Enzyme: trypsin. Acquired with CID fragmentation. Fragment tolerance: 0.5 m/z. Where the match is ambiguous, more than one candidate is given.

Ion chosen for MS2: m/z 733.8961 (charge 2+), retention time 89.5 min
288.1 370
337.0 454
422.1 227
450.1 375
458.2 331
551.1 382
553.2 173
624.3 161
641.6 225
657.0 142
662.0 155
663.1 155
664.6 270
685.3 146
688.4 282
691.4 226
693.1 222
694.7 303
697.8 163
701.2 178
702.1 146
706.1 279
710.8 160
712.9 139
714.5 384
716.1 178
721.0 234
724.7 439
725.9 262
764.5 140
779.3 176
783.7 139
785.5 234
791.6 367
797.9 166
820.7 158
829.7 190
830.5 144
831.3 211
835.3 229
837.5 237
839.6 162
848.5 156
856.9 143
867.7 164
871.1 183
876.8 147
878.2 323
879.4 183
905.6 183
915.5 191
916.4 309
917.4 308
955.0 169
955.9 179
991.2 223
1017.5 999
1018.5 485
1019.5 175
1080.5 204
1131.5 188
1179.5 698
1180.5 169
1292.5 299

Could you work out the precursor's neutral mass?
1465.778 Da, which is the difference m/z − 1.00728 multiplied by 2.

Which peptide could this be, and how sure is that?
(pyro)-QPGAITDLTEAVLR [firm]

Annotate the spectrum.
{"y9": 1017.5, "b12": 1179.5, "y9 iso1": 1018.5, "b4": 337.0, "precursor-H2O++": 724.7, "b6": 551.1, "b5": 450.1, "y2": 288.1, "y4": 458.2, "y8": 916.4, "b13": 1292.5, "y6": 688.4, "a5": 422.1, "b11": 1080.5, "b8": 779.3, "b12 iso1": 1180.5}

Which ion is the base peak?
m/z 1017.5 is due to y9, that is, the last 9 residues (TDLTEAVLR), charge 1+.

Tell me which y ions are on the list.
y2, y4, y6, y8 and y9.